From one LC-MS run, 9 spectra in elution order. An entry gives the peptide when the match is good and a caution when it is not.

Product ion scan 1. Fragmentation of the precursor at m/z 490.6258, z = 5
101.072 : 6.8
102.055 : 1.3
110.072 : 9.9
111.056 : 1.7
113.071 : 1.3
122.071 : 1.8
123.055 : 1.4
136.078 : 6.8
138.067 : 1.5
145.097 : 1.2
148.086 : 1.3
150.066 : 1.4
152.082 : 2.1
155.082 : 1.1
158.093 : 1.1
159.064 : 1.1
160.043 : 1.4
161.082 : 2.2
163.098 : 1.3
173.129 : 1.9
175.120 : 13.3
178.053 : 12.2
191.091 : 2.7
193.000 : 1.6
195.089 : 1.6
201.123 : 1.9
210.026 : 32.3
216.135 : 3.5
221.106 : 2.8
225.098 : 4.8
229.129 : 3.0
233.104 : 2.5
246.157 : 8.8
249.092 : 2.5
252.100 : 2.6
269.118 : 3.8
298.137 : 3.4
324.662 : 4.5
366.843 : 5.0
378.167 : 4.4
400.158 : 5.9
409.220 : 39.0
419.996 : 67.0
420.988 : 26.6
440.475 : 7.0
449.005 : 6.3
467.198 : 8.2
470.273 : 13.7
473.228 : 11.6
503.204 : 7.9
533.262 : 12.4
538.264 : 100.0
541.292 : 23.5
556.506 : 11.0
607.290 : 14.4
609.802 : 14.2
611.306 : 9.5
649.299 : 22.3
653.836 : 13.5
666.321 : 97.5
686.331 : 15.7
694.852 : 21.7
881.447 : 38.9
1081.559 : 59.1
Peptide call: AGQDGHM[Oxidation]NAVM[Oxidation]SHSLSKQEYAR (confidence 90%)
PTMs: oxidation on M7 and oxidation on M11; Formula: C99H157N33O36S2; Monoisotopic mass: 2448.0910 Da; Neutral mass: 2448.093 Da
Interpreted peaks:
101.072 : 6.8 = a2+
102.055 : 1.3 = imm(E)
110.072 : 9.9 = imm(H)
111.056 : 1.7 = b2-H2O+
113.071 : 1.3 = unknown
122.071 : 1.8 = unknown
123.055 : 1.4 = unknown
136.078 : 6.8 = imm(Y)
138.067 : 1.5 = unknown
145.097 : 1.2 = unknown
148.086 : 1.3 = unknown
150.066 : 1.4 = unknown
152.082 : 2.1 = unknown
155.082 : 1.1 = unknown
158.093 : 1.1 = y1-NH3+
159.064 : 1.1 = unknown
160.043 : 1.4 = unknown
161.082 : 2.2 = unknown
163.098 : 1.3 = unknown
173.129 : 1.9 = int. SL-CO
175.120 : 13.3 = y1+
178.053 : 12.2 = unknown
191.091 : 2.7 = unknown
193.000 : 1.6 = unknown
195.089 : 1.6 = int. GH
201.123 : 1.9 = int. SL
210.026 : 32.3 = unknown
216.135 : 3.5 = int. SK
221.106 : 2.8 = unknown
225.098 : 4.8 = int. SH
229.129 : 3.0 = a3+
233.104 : 2.5 = unknown
246.157 : 8.8 = y2+
249.092 : 2.5 = unknown
252.100 : 2.6 = unknown
269.118 : 3.8 = unknown
298.137 : 3.4 = unknown
324.662 : 4.5 = y5-H2O++
366.843 : 5.0 = unknown
378.167 : 4.4 = unknown
400.158 : 5.9 = unknown
409.220 : 39.0 = y3+
419.996 : 67.0 = unknown
420.988 : 26.6 = unknown
440.475 : 7.0 = unknown
449.005 : 6.3 = unknown
467.198 : 8.2 = unknown
470.273 : 13.7 = unknown
473.228 : 11.6 = unknown
503.204 : 7.9 = unknown
533.262 : 12.4 = unknown
538.264 : 100.0 = y4+
541.292 : 23.5 = y9++
556.506 : 11.0 = unknown
607.290 : 14.4 = unknown
609.802 : 14.2 = unknown
611.306 : 9.5 = unknown
649.299 : 22.3 = y5-NH3+
653.836 : 13.5 = unknown
666.321 : 97.5 = y5+
686.331 : 15.7 = unknown
694.852 : 21.7 = unknown
881.447 : 38.9 = y7+
1081.559 : 59.1 = y9+

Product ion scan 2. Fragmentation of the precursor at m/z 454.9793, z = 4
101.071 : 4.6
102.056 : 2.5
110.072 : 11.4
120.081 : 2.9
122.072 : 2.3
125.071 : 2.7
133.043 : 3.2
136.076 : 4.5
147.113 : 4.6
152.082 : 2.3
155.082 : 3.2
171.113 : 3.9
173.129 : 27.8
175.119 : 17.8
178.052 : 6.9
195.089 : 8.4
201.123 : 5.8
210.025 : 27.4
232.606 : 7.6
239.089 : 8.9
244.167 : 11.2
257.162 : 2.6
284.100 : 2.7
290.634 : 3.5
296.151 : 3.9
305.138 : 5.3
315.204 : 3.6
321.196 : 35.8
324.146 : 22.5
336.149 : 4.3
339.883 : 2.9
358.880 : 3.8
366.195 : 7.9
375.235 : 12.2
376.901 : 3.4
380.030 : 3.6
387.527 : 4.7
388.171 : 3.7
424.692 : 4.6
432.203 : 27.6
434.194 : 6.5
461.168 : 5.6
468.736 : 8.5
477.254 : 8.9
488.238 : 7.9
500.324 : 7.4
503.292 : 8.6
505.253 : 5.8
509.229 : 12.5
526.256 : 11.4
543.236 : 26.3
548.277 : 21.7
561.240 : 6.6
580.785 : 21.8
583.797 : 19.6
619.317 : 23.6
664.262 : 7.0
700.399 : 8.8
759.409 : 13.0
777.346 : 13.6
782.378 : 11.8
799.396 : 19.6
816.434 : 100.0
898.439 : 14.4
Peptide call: HWQGQGLGHGQQQTVR (confidence 99%)
PTMs: none; Formula: C77H117N29O23; Monoisotopic mass: 1815.8877 Da; Neutral mass: 1815.888 Da
Interpreted peaks:
101.071 : 4.6 = imm(Q)
102.056 : 2.5 = unknown
110.072 : 11.4 = imm(H)
120.081 : 2.9 = unknown
122.072 : 2.3 = unknown
125.071 : 2.7 = unknown
133.043 : 3.2 = unknown
136.076 : 4.5 = unknown
147.113 : 4.6 = unknown
152.082 : 2.3 = unknown
155.082 : 3.2 = unknown
171.113 : 3.9 = unknown
173.129 : 27.8 = unknown
175.119 : 17.8 = y1+
178.052 : 6.9 = unknown
195.089 : 8.4 = unknown
201.123 : 5.8 = unknown
210.025 : 27.4 = unknown
232.606 : 7.6 = unknown
239.089 : 8.9 = unknown
244.167 : 11.2 = unknown
257.162 : 2.6 = y2-NH3+
284.100 : 2.7 = unknown
290.634 : 3.5 = unknown
296.151 : 3.9 = a2+
305.138 : 5.3 = unknown
315.204 : 3.6 = unknown
321.196 : 35.8 = unknown
324.146 : 22.5 = b2+
336.149 : 4.3 = unknown
339.883 : 2.9 = unknown
358.880 : 3.8 = unknown
366.195 : 7.9 = unknown
375.235 : 12.2 = y3+
376.901 : 3.4 = unknown
380.030 : 3.6 = unknown
387.527 : 4.7 = unknown
388.171 : 3.7 = unknown
424.692 : 4.6 = unknown
432.203 : 27.6 = unknown
434.194 : 6.5 = b3-H2O+
461.168 : 5.6 = unknown
468.736 : 8.5 = y8-NH3++
477.254 : 8.9 = y8++
488.238 : 7.9 = unknown
500.324 : 7.4 = unknown
503.292 : 8.6 = y4+
505.253 : 5.8 = unknown
509.229 : 12.5 = b4+
526.256 : 11.4 = unknown
543.236 : 26.3 = unknown
548.277 : 21.7 = b15+++
561.240 : 6.6 = unknown
580.785 : 21.8 = unknown
583.797 : 19.6 = unknown
619.317 : 23.6 = unknown
664.262 : 7.0 = unknown
700.399 : 8.8 = unknown
759.409 : 13.0 = y6+
777.346 : 13.6 = unknown
782.378 : 11.8 = unknown
799.396 : 19.6 = y7-NH3+
816.434 : 100.0 = y7+
898.439 : 14.4 = unknown

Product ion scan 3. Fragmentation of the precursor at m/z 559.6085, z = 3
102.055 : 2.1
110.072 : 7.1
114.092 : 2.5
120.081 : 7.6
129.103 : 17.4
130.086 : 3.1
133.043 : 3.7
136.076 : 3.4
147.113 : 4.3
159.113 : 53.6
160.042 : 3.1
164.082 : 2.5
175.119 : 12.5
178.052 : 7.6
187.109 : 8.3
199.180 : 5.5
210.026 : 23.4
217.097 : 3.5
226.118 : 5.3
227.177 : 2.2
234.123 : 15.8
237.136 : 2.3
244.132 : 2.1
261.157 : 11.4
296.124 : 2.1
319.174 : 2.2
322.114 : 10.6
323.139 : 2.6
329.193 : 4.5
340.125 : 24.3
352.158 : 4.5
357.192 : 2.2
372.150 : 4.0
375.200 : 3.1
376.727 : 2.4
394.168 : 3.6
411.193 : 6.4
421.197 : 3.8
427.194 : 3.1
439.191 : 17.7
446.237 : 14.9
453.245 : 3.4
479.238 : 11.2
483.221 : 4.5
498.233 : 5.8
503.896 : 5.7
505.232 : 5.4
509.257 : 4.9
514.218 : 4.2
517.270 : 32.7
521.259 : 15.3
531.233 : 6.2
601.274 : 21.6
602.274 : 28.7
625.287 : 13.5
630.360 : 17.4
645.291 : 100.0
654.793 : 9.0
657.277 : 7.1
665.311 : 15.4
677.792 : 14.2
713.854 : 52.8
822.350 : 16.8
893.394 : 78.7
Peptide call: SVSDHVM[Oxidation]KM[Oxidation]LAANNK (confidence 99%)
PTMs: oxidation on M7 and oxidation on M9; Formula: C68H117N21O24S2; Monoisotopic mass: 1675.8022 Da; Neutral mass: 1675.804 Da
Interpreted peaks:
102.055 : 2.1 = unknown
110.072 : 7.1 = imm(H)
114.092 : 2.5 = unknown
120.081 : 7.6 = unknown
129.103 : 17.4 = y1-H2O+
130.086 : 3.1 = y1-NH3+
133.043 : 3.7 = unknown
136.076 : 3.4 = unknown
147.113 : 4.3 = y1+
159.113 : 53.6 = a2+
160.042 : 3.1 = unknown
164.082 : 2.5 = unknown
175.119 : 12.5 = unknown
178.052 : 7.6 = unknown
187.109 : 8.3 = b2+
199.180 : 5.5 = unknown
210.026 : 23.4 = unknown
217.097 : 3.5 = unknown
226.118 : 5.3 = unknown
227.177 : 2.2 = unknown
234.123 : 15.8 = unknown
237.136 : 2.3 = unknown
244.132 : 2.1 = y2-NH3+
261.157 : 11.4 = y2+
296.124 : 2.1 = unknown
319.174 : 2.2 = unknown
322.114 : 10.6 = int. SDH-H2O
323.139 : 2.6 = unknown
329.193 : 4.5 = unknown
340.125 : 24.3 = int. SDH
352.158 : 4.5 = unknown
357.192 : 2.2 = y3-H2O+
372.150 : 4.0 = unknown
375.200 : 3.1 = y3+
376.727 : 2.4 = unknown
394.168 : 3.6 = unknown
411.193 : 6.4 = unknown
421.197 : 3.8 = unknown
427.194 : 3.1 = unknown
439.191 : 17.7 = int. VSDH
446.237 : 14.9 = y4+
453.245 : 3.4 = y8++
479.238 : 11.2 = unknown
483.221 : 4.5 = unknown
498.233 : 5.8 = unknown
503.896 : 5.7 = unknown
505.232 : 5.4 = unknown
509.257 : 4.9 = unknown
514.218 : 4.2 = unknown
517.270 : 32.7 = y5+
521.259 : 15.3 = unknown
531.233 : 6.2 = unknown
601.274 : 21.6 = unknown
602.274 : 28.7 = unknown
625.287 : 13.5 = b6+
630.360 : 17.4 = y6+
645.291 : 100.0 = unknown
654.793 : 9.0 = unknown
657.277 : 7.1 = unknown
665.311 : 15.4 = unknown
677.792 : 14.2 = unknown
713.854 : 52.8 = unknown
822.350 : 16.8 = unknown
893.394 : 78.7 = unknown

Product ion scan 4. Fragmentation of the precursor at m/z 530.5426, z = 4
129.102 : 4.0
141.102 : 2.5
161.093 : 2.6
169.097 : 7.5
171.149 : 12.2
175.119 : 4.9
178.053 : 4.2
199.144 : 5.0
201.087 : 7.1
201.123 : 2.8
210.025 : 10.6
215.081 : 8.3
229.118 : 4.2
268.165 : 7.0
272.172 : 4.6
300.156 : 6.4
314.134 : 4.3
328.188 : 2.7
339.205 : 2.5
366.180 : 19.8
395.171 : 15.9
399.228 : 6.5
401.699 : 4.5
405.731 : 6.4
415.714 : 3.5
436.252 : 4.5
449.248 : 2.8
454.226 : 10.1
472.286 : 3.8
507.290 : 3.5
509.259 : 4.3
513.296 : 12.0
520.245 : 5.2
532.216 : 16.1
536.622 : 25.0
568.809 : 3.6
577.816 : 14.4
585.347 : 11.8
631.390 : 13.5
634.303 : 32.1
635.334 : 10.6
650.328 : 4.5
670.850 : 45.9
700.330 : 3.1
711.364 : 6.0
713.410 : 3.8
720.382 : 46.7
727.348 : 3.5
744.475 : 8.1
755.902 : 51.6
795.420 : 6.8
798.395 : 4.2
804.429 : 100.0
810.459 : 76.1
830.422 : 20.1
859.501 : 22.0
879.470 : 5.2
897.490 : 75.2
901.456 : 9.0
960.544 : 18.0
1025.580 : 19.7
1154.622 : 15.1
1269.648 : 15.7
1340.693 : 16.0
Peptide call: VVEAIPAVADEKSPQGKQPR (confidence 99%)
PTMs: none; Formula: C92H155N27O30; Monoisotopic mass: 2118.1433 Da; Neutral mass: 2118.141 Da
Interpreted peaks:
129.102 : 4.0 = unknown
141.102 : 2.5 = int. PA-CO
161.093 : 2.6 = unknown
169.097 : 7.5 = int. PA
171.149 : 12.2 = a2+
175.119 : 4.9 = y1+
178.053 : 4.2 = unknown
199.144 : 5.0 = b2+
201.087 : 7.1 = int. EA
201.123 : 2.8 = int. VE-CO
210.025 : 10.6 = unknown
215.081 : 8.3 = unknown
229.118 : 4.2 = int. VE
268.165 : 7.0 = int. PAV
272.172 : 4.6 = y2+
300.156 : 6.4 = int. VEA
314.134 : 4.3 = unknown
328.188 : 2.7 = b3+
339.205 : 2.5 = int. PAVA
366.180 : 19.8 = unknown
395.171 : 15.9 = unknown
399.228 : 6.5 = b4+
401.699 : 4.5 = unknown
405.731 : 6.4 = y7++
415.714 : 3.5 = unknown
436.252 : 4.5 = unknown
449.248 : 2.8 = y8++
454.226 : 10.1 = unknown
472.286 : 3.8 = unknown
507.290 : 3.5 = unknown
509.259 : 4.3 = unknown
513.296 : 12.0 = y9++
520.245 : 5.2 = unknown
532.216 : 16.1 = unknown
536.622 : 25.0 = y15+++
568.809 : 3.6 = y10-H2O++
577.816 : 14.4 = y10++
585.347 : 11.8 = y5+
631.390 : 13.5 = unknown
634.303 : 32.1 = unknown
635.334 : 10.6 = y11++
650.328 : 4.5 = unknown
670.850 : 45.9 = y12++
700.330 : 3.1 = unknown
711.364 : 6.0 = unknown
713.410 : 3.8 = y6+
720.382 : 46.7 = y13++
727.348 : 3.5 = unknown
744.475 : 8.1 = unknown
755.902 : 51.6 = y14++
795.420 : 6.8 = y15-H2O++
798.395 : 4.2 = unknown
804.429 : 100.0 = y15++
810.459 : 76.1 = y7+
830.422 : 20.1 = unknown
859.501 : 22.0 = unknown
879.470 : 5.2 = unknown
897.490 : 75.2 = y8+
901.456 : 9.0 = unknown
960.544 : 18.0 = unknown
1025.580 : 19.7 = y9+
1154.622 : 15.1 = y10+
1269.648 : 15.7 = y11+
1340.693 : 16.0 = y12+

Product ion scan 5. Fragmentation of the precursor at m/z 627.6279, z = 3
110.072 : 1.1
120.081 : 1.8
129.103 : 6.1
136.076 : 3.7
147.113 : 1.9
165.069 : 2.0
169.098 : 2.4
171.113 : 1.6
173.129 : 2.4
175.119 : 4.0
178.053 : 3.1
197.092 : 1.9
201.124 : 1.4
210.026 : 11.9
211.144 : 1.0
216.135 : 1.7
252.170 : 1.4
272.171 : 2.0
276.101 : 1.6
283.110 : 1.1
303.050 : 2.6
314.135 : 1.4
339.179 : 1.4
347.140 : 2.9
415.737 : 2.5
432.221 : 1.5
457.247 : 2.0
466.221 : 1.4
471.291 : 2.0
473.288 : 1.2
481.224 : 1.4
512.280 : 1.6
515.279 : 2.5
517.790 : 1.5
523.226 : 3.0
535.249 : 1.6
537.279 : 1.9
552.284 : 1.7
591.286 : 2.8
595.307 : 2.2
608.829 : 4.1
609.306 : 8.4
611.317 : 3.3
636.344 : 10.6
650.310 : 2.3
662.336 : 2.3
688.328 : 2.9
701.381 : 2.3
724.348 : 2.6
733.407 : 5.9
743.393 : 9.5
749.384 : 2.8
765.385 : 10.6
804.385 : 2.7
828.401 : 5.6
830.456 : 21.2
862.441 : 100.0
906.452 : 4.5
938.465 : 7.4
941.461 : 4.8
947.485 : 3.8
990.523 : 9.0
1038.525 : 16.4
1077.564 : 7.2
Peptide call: M[Oxidation]QAFM[Oxidation]YSKPEYANLR (confidence 99%)
PTMs: oxidation on M1 and oxidation on M5; Formula: C83H125N21O25S2; Monoisotopic mass: 1879.8597 Da; Neutral mass: 1879.862 Da
Interpreted peaks:
110.072 : 1.1 = unknown
120.081 : 1.8 = imm(F)
129.103 : 6.1 = unknown
136.076 : 3.7 = imm(Y)
147.113 : 1.9 = unknown
165.069 : 2.0 = unknown
169.098 : 2.4 = unknown
171.113 : 1.6 = unknown
173.129 : 2.4 = unknown
175.119 : 4.0 = y1+
178.053 : 3.1 = unknown
197.092 : 1.9 = unknown
201.124 : 1.4 = unknown
210.026 : 11.9 = unknown
211.144 : 1.0 = unknown
216.135 : 1.7 = int. SK
252.170 : 1.4 = unknown
272.171 : 2.0 = unknown
276.101 : 1.6 = b2+
283.110 : 1.1 = unknown
303.050 : 2.6 = unknown
314.135 : 1.4 = unknown
339.179 : 1.4 = unknown
347.140 : 2.9 = b3+
415.737 : 2.5 = unknown
432.221 : 1.5 = unknown
457.247 : 2.0 = unknown
466.221 : 1.4 = unknown
471.291 : 2.0 = unknown
473.288 : 1.2 = y4+
481.224 : 1.4 = unknown
512.280 : 1.6 = unknown
515.279 : 2.5 = unknown
517.790 : 1.5 = unknown
523.226 : 3.0 = unknown
535.249 : 1.6 = unknown
537.279 : 1.9 = unknown
552.284 : 1.7 = unknown
591.286 : 2.8 = unknown
595.307 : 2.2 = unknown
608.829 : 4.1 = unknown
609.306 : 8.4 = unknown
611.317 : 3.3 = unknown
636.344 : 10.6 = y5+
650.310 : 2.3 = unknown
662.336 : 2.3 = unknown
688.328 : 2.9 = int. PEYANL
701.381 : 2.3 = unknown
724.348 : 2.6 = unknown
733.407 : 5.9 = unknown
743.393 : 9.5 = unknown
749.384 : 2.8 = unknown
765.385 : 10.6 = y6+
804.385 : 2.7 = unknown
828.401 : 5.6 = unknown
830.456 : 21.2 = unknown
862.441 : 100.0 = y7+
906.452 : 4.5 = unknown
938.465 : 7.4 = unknown
941.461 : 4.8 = unknown
947.485 : 3.8 = unknown
990.523 : 9.0 = y8+
1038.525 : 16.4 = unknown
1077.564 : 7.2 = y9+

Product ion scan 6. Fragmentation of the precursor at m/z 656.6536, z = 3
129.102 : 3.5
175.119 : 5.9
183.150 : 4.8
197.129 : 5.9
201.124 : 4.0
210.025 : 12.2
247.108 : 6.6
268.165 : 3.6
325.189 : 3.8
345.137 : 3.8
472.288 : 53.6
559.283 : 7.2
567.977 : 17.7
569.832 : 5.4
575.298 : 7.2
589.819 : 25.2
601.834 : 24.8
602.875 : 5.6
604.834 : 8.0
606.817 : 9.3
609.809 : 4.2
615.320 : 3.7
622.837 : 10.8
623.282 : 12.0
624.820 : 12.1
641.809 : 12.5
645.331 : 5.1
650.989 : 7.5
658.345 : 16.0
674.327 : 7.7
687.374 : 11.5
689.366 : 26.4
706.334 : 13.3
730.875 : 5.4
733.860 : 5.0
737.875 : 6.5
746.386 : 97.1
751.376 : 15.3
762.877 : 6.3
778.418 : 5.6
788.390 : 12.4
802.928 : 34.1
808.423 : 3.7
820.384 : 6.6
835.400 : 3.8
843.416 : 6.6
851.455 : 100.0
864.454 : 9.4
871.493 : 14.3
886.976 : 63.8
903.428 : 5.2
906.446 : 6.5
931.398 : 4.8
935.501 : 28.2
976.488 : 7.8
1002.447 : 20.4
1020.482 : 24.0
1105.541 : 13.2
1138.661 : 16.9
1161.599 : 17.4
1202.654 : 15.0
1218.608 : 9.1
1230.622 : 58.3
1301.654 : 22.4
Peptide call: VTQDIEIEM[Oxidation]DRFEQAK (confidence 85%)
PTMs: oxidation on M9; Formula: C83H134N22O31S; Monoisotopic mass: 1966.9306 Da; Neutral mass: 1966.939 Da
Interpreted peaks:
129.102 : 3.5 = y1-H2O+
175.119 : 5.9 = unknown
183.150 : 4.8 = unknown
197.129 : 5.9 = unknown
201.124 : 4.0 = b2+
210.025 : 12.2 = unknown
247.108 : 6.6 = unknown
268.165 : 3.6 = unknown
325.189 : 3.8 = unknown
345.137 : 3.8 = unknown
472.288 : 53.6 = unknown
559.283 : 7.2 = unknown
567.977 : 17.7 = unknown
569.832 : 5.4 = unknown
575.298 : 7.2 = unknown
589.819 : 25.2 = unknown
601.834 : 24.8 = unknown
602.875 : 5.6 = unknown
604.834 : 8.0 = unknown
606.817 : 9.3 = unknown
609.809 : 4.2 = y10-CH4SO++
615.320 : 3.7 = unknown
622.837 : 10.8 = unknown
623.282 : 12.0 = unknown
624.820 : 12.1 = unknown
641.809 : 12.5 = y10++
645.331 : 5.1 = unknown
650.989 : 7.5 = unknown
658.345 : 16.0 = unknown
674.327 : 7.7 = y11-CH4SO++
687.374 : 11.5 = unknown
689.366 : 26.4 = unknown
706.334 : 13.3 = y11++
730.875 : 5.4 = y12-CH4SO++
733.860 : 5.0 = unknown
737.875 : 6.5 = unknown
746.386 : 97.1 = unknown
751.376 : 15.3 = unknown
762.877 : 6.3 = y12++
778.418 : 5.6 = y6+
788.390 : 12.4 = y13-CH4SO++
802.928 : 34.1 = unknown
808.423 : 3.7 = unknown
820.384 : 6.6 = y13++
835.400 : 3.8 = unknown
843.416 : 6.6 = unknown
851.455 : 100.0 = unknown
864.454 : 9.4 = unknown
871.493 : 14.3 = unknown
886.976 : 63.8 = unknown
903.428 : 5.2 = unknown
906.446 : 6.5 = unknown
931.398 : 4.8 = unknown
935.501 : 28.2 = unknown
976.488 : 7.8 = y8-CH4SO+
1002.447 : 20.4 = unknown
1020.482 : 24.0 = unknown
1105.541 : 13.2 = unknown
1138.661 : 16.9 = unknown
1161.599 : 17.4 = unknown
1202.654 : 15.0 = unknown
1218.608 : 9.1 = y10-CH4SO+
1230.622 : 58.3 = unknown
1301.654 : 22.4 = unknown
Likely co-fragmented peptide: QYEADSAPAVALKATM[Oxidation]ER/3 at m/z 656.32, with y1+ 175.119, y5+ 623.282, y6+ 751.376, y8+ 935.501, y11+ 1202.654

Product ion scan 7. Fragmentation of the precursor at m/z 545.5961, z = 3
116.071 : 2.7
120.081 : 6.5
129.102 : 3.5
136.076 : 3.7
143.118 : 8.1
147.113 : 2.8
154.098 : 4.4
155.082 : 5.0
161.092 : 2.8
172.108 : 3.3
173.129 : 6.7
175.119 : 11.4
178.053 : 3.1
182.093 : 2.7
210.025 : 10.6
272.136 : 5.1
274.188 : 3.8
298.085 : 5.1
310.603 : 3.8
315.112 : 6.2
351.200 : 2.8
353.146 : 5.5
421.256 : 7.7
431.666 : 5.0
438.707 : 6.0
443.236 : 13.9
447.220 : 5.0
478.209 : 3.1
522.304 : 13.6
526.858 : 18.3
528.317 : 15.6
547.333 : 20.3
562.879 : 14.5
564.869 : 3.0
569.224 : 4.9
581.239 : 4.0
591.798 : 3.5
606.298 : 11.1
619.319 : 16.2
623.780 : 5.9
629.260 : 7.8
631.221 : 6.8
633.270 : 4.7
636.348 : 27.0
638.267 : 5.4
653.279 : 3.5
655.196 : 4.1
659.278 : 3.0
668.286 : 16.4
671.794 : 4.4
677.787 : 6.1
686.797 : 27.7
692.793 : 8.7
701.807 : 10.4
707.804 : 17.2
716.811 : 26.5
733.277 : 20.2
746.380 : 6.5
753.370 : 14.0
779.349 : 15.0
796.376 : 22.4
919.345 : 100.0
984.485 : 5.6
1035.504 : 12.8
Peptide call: STSLFDNDM[Oxidation]SKFVK (confidence 60%)
Neutral mass: 1633.766 Da
Interpreted peaks:
116.071 : 2.7 = unknown
120.081 : 6.5 = imm(F)
129.102 : 3.5 = y1-H2O+
136.076 : 3.7 = unknown
143.118 : 8.1 = unknown
147.113 : 2.8 = y1+
154.098 : 4.4 = unknown
155.082 : 5.0 = unknown
161.092 : 2.8 = a2+
172.108 : 3.3 = unknown
173.129 : 6.7 = unknown
175.119 : 11.4 = unknown
178.053 : 3.1 = unknown
182.093 : 2.7 = unknown
210.025 : 10.6 = unknown
272.136 : 5.1 = unknown
274.188 : 3.8 = unknown
298.085 : 5.1 = unknown
310.603 : 3.8 = unknown
315.112 : 6.2 = unknown
351.200 : 2.8 = unknown
353.146 : 5.5 = unknown
421.256 : 7.7 = unknown
431.666 : 5.0 = unknown
438.707 : 6.0 = unknown
443.236 : 13.9 = unknown
447.220 : 5.0 = unknown
478.209 : 3.1 = unknown
522.304 : 13.6 = unknown
526.858 : 18.3 = unknown
528.317 : 15.6 = unknown
547.333 : 20.3 = unknown
562.879 : 14.5 = unknown
564.869 : 3.0 = unknown
569.224 : 4.9 = unknown
581.239 : 4.0 = unknown
591.798 : 3.5 = unknown
606.298 : 11.1 = unknown
619.319 : 16.2 = unknown
623.780 : 5.9 = unknown
629.260 : 7.8 = unknown
631.221 : 6.8 = unknown
633.270 : 4.7 = unknown
636.348 : 27.0 = unknown
638.267 : 5.4 = unknown
653.279 : 3.5 = unknown
655.196 : 4.1 = unknown
659.278 : 3.0 = unknown
668.286 : 16.4 = unknown
671.794 : 4.4 = unknown
677.787 : 6.1 = unknown
686.797 : 27.7 = b12-NH3++
692.793 : 8.7 = unknown
701.807 : 10.4 = unknown
707.804 : 17.2 = unknown
716.811 : 26.5 = unknown
733.277 : 20.2 = unknown
746.380 : 6.5 = unknown
753.370 : 14.0 = unknown
779.349 : 15.0 = unknown
796.376 : 22.4 = unknown
919.345 : 100.0 = unknown
984.485 : 5.6 = y8+
1035.504 : 12.8 = y9-CH4SO+

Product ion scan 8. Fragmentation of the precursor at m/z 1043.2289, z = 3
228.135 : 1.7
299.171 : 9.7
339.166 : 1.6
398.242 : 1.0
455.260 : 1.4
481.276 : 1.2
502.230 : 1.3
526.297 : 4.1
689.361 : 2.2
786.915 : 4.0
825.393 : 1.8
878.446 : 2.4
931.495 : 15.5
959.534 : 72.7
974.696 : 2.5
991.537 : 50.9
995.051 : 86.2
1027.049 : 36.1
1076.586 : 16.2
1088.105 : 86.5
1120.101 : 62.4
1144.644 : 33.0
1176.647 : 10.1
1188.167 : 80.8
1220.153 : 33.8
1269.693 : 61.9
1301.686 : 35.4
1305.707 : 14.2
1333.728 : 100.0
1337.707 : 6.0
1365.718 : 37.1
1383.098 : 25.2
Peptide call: AVQVGAYSLSVAPLAQPAVAM[Oxidation]RPPPPPSPSR (confidence 90%)
PTMs: oxidation on M21; Formula: C140H227N39O40S; Monoisotopic mass: 3126.6648 Da; Neutral mass: 3126.665 Da
Interpreted peaks:
228.135 : 1.7 = int. VGA
299.171 : 9.7 = b3+
339.166 : 1.6 = unknown
398.242 : 1.0 = b4+
455.260 : 1.4 = b5+
481.276 : 1.2 = unknown
502.230 : 1.3 = unknown
526.297 : 4.1 = b6+
689.361 : 2.2 = b7+
786.915 : 4.0 = y15++
825.393 : 1.8 = unknown
878.446 : 2.4 = unknown
931.495 : 15.5 = y9+
959.534 : 72.7 = y19-CH4SO++
974.696 : 2.5 = unknown
991.537 : 50.9 = y19++
995.051 : 86.2 = y20-CH4SO++
1027.049 : 36.1 = y20++
1076.586 : 16.2 = y21++
1088.105 : 86.5 = y22-CH4SO++
1120.101 : 62.4 = y22++
1144.644 : 33.0 = y23-CH4SO++
1176.647 : 10.1 = y23++
1188.167 : 80.8 = y24-CH4SO++
1220.153 : 33.8 = y24++
1269.693 : 61.9 = y25-CH4SO++
1301.686 : 35.4 = y25++
1305.707 : 14.2 = unknown
1333.728 : 100.0 = y27-CH4SO++
1337.707 : 6.0 = unknown
1365.718 : 37.1 = y27++
1383.098 : 25.2 = unknown

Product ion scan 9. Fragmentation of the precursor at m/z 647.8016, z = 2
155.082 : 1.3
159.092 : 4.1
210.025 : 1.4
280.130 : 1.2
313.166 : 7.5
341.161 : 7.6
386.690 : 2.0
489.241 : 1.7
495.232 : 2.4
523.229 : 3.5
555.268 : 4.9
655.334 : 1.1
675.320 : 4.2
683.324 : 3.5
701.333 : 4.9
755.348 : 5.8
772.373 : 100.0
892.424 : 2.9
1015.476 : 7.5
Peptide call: [Gln->pyro-Glu]-QAPGWPWRDQA (confidence 90%)
PTMs: cyclisation to pyroglutamate on the N-terminus; Formula: C60H79N17O16; Monoisotopic mass: 1293.5891 Da; Neutral mass: 1293.589 Da
Interpreted peaks:
155.082 : 1.3 = a2+
159.092 : 4.1 = imm(W)
210.025 : 1.4 = unknown
280.130 : 1.2 = b3+
313.166 : 7.5 = unknown
341.161 : 7.6 = int. PGW
386.690 : 2.0 = y6++
489.241 : 1.7 = y4+
495.232 : 2.4 = a5+
523.229 : 3.5 = b5+
555.268 : 4.9 = int. PWRD
655.334 : 1.1 = unknown
675.320 : 4.2 = y5+
683.324 : 3.5 = int. PWRDQ
701.333 : 4.9 = unknown
755.348 : 5.8 = y6-NH3+
772.373 : 100.0 = y6+
892.424 : 2.9 = unknown
1015.476 : 7.5 = y8+

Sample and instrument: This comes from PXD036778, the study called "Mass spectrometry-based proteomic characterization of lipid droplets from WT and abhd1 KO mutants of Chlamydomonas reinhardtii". Species: Chlamydomonas reinhardtii. Lipid droplets were isolated from nitrogen-starved Chlamydomonas reinhardtii wild type and two abhd1 insertional knockout mutants. Label-free proteomics compares the LD protein composition between the mutants and wild type, with three replicates each. Lipid droplets isolated by sucrose gradient flotation from French-press lysed N-starved cells, detergent and salt washed, trypsin digested, nanoLC-MS/MS on Q Exactive HF, label-free. Experimental condition: material: isolated lipid droplets; treatment: nitrogen starvation; genotype: abhd1-1 knockout. The protease here was trypsin. Tandem mass spectra were obtained on Q Exactive HF.